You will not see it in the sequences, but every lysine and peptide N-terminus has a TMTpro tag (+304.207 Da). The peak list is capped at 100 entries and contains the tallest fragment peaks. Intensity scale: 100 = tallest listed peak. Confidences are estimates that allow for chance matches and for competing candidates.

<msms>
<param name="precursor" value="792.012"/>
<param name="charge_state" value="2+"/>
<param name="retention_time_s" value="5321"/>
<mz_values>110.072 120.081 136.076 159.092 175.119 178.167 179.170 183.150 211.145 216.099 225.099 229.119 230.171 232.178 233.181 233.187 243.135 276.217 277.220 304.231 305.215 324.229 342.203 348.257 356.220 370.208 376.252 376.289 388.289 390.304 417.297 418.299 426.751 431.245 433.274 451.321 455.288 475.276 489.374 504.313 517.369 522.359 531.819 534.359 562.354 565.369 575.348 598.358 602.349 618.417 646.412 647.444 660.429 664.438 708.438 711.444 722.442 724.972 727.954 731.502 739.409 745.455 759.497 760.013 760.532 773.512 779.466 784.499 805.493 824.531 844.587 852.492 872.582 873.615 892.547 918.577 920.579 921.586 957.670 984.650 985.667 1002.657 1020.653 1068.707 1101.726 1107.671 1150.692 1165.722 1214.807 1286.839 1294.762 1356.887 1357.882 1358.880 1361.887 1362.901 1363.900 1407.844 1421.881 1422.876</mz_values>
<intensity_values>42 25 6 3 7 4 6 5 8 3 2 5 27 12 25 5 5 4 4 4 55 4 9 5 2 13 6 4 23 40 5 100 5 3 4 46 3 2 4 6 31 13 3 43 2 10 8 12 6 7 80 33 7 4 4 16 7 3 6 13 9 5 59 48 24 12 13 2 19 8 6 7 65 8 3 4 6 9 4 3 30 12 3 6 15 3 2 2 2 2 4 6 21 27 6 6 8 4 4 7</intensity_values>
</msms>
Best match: IVEILLM[+15.9949]K (prob. 99%)
Mods: oxidation on M7 | Chemical formula: C61[13C]14H133N11[15N]4O18S | Matched intensity: 59% | Backbone bonds with an ion: 7 of 7 | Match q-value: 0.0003 | Measured neutral mass: 1582.009 Da
Explained peaks: whole tag = 305.215; internal VEI = 342.203; internal EIL = 356.220; a1 = 390.304; b1 = 418.299; y1 = 451.321; internal VEIL = 455.288; a2 = 489.374; b2 = 517.369; y2-CH4SO = 534.359; y2 = 598.358; a3 = 618.417; b3 = 646.412; y3-CH4SO = 647.444; y3 = 711.444; a4 = 731.502; b4 = 759.497; parent-CH4SO++ = 760.013; y4-CH4SO = 760.532; y4 = 824.531; a5 = 844.587; b5 = 872.582; y5-CH4SO = 873.615; y5-NH3 = 920.579; a6 = 957.670; b6 = 985.667; y6-CH4SO = 1002.657; b7-CH4SO = 1068.707; y7-CH4SO = 1101.726; y7 = 1165.722
Probably mixed in: IFVDIEKLPWAK, charge 3, m/z 791.16; its peaks: y2 = 522.359; b2 = 565.369; b3 = 664.438; y3 = 708.438; b4 = 779.466; y4 = 805.493; b5 = 892.547; y5 = 918.577

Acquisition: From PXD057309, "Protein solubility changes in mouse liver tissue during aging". organism=Mus musculus. Sample details: run type: fraction series; material: liver; fraction: 22. Digestion protease: trypsin. Spectra from Orbitrap Exploris 480, fragmentation method HCD.